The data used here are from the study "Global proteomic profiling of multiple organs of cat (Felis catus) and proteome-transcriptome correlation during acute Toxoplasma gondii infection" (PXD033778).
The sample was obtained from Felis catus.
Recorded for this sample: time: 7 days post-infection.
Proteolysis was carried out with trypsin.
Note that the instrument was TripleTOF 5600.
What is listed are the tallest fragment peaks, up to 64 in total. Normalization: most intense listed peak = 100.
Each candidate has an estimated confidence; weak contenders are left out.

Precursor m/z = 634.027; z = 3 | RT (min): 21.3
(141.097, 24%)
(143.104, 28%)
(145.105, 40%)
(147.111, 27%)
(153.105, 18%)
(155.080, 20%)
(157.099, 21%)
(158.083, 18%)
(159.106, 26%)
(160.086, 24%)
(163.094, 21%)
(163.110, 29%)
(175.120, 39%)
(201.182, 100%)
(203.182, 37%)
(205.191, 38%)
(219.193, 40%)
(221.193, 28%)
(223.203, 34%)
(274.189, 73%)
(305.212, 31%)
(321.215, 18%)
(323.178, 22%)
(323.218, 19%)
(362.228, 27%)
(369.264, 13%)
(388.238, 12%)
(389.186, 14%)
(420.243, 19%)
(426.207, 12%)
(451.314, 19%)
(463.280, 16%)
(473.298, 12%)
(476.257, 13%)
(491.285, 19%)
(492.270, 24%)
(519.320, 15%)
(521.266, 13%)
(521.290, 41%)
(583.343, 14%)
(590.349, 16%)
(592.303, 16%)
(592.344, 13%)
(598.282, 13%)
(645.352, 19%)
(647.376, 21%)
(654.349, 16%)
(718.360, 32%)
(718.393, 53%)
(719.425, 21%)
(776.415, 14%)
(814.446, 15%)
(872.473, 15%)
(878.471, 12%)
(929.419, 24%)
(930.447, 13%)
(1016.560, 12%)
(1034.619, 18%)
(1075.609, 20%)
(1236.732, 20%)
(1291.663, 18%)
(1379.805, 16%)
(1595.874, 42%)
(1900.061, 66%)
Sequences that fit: {"[+304.2054]-TDAASK[+304.2054]PFAEVR": "very likely, 90%"}
Modified residues: an iTRAQ 8-plex tag on the N-terminus and an iTRAQ 8-plex tag on K6
Calculated mass: 1899.0675 Da
Explained intensity: 18%
Protein match: peptidylprolyl isomerase (PPIG, A0ABI8A750)
Observed mass: 1899.059 Da
Identified fragments:
(141.097, 24%) (unknown)
(143.104, 28%) (unknown)
(145.105, 40%) (unknown)
(147.111, 27%) (unknown)
(153.105, 18%) (unknown)
(155.080, 20%) (unknown)
(157.099, 21%) (unknown)
(158.083, 18%) (unknown)
(159.106, 26%) (unknown)
(160.086, 24%) (unknown)
(163.094, 21%) (unknown)
(163.110, 29%) (unknown)
(175.120, 39%) (y1)
(201.182, 100%) (unknown)
(203.182, 37%) (unknown)
(205.191, 38%) (unknown)
(219.193, 40%) (unknown)
(221.193, 28%) (unknown)
(223.203, 34%) (unknown)
(274.189, 73%) (y2)
(305.212, 31%) (tag ion)
(321.215, 18%) (unknown)
(323.178, 22%) (unknown)
(323.218, 19%) (unknown)
(362.228, 27%) (unknown)
(369.264, 13%) (unknown)
(388.238, 12%) (unknown)
(389.186, 14%) (unknown)
(420.243, 19%) (unknown)
(426.207, 12%) (unknown)
(451.314, 19%) (unknown)
(463.280, 16%) (unknown)
(473.298, 12%) (unknown)
(476.257, 13%) (unknown)
(491.285, 19%) (unknown)
(492.270, 24%) (unknown)
(519.320, 15%) (unknown)
(521.266, 13%) (unknown)
(521.290, 41%) (b2)
(583.343, 14%) (b6-NH3++)
(590.349, 16%) (unknown)
(592.303, 16%) (unknown)
(592.344, 13%) (unknown)
(598.282, 13%) (unknown)
(645.352, 19%) (b4-H2O)
(647.376, 21%) (unknown)
(654.349, 16%) (unknown)
(718.360, 32%) (unknown)
(718.393, 53%) (y6)
(719.425, 21%) (unknown)
(776.415, 14%) (unknown)
(814.446, 15%) (unknown)
(872.473, 15%) (unknown)
(878.471, 12%) (unknown)
(929.419, 24%) (unknown)
(930.447, 13%) (unknown)
(1016.560, 12%) (unknown)
(1034.619, 18%) (unknown)
(1075.609, 20%) (unknown)
(1236.732, 20%) (unknown)
(1291.663, 18%) (unknown)
(1379.805, 16%) (y10)
(1595.874, 42%) (unknown)
(1900.061, 66%) (unknown)